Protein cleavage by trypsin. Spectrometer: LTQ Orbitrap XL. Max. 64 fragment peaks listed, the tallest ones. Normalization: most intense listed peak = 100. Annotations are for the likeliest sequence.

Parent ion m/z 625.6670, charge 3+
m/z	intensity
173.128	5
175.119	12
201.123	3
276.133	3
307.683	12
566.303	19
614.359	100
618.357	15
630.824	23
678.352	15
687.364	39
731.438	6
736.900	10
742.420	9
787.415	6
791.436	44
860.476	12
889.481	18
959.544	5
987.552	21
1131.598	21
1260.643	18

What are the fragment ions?
y1 (175.119) | y5 (618.357) | y6 (731.438) | y7 (860.476) | y8 (959.544) | y10 (1131.598) | y10 2+ (566.303) | y11 (1260.643) | y11 2+ (630.824) | y12 2+ (687.364) | y14 2+ (787.415) | y12-H2O 2+ (678.352) | internal TV-CO (173.128) | internal TV (201.123)

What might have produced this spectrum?
LGMTVIEGDVEISKLDR
Certainty: very high, 99%
Runners-up: none in contention
Likely also present: ALAVAHDIPVFQPQTLR, charge 3, m/z 626.02; its peaks: y5 (614.359) | y6 (742.420) | b8 (791.436) | y7 (889.481)